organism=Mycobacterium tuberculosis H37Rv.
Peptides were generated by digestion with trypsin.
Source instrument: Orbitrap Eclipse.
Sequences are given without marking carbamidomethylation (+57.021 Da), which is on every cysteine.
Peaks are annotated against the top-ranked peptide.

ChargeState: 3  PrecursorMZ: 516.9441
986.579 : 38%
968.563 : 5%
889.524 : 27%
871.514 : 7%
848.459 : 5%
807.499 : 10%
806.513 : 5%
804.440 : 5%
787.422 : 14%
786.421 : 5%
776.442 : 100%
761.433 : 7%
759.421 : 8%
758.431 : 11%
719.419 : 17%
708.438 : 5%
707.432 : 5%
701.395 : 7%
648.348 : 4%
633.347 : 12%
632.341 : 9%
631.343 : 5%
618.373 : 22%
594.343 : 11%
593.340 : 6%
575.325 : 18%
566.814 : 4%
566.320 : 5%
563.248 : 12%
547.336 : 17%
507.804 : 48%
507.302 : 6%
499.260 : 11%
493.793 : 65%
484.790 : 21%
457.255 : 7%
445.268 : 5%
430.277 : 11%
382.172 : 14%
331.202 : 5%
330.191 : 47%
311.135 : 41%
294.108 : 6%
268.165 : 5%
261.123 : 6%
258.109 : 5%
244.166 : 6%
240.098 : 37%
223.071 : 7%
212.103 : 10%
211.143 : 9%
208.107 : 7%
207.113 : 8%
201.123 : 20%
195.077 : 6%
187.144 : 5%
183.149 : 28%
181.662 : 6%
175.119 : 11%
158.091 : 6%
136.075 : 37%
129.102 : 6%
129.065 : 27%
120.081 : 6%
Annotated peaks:
y2 +PK 244.166
y4 +FR 547.336
y5 +A 618.373
y6 +T 719.419
y7 +G 776.442
y8 +L 889.524
y8^2+ 445.268
y9 +P 986.579
y9^2+ 493.793
y10^2+ +Y 575.325
b2 +EQ 258.109
b5 +AAY 563.248
y1-18 129.102
y7-18 758.431
y7-17 759.421
y8-18 871.514
y9-18 968.563
y9-18^2+ 484.790
y10-18^2+ 566.320
y10-17^2+ 566.814
b2-18 240.098
b3-18 311.135
b4-18 382.172
int. PL-28 183.149
int. PL 211.143
int. YP 261.123
int. PLG 268.165
Imm-F 120.081
Imm-Y 136.075
Best hit: EQAAYPLGTAFRPK
Reliability: 99%
Modified residues: none
Monoisotopic mass: 1547.8096 Da
Error: +0.5 ppm
Explained intensity: 61%
Bond coverage: 9 of 13
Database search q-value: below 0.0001
From protein: Probable glycine dehydrogenase (decarboxylating) (gcvP, P9WN53)
Position in protein: 900-913
Organism: Mycobacterium tuberculosis
Measured neutral mass: 1547.810 Da
Order not fixed by the main ion series: E1-Q2, F11-R12, P13-K14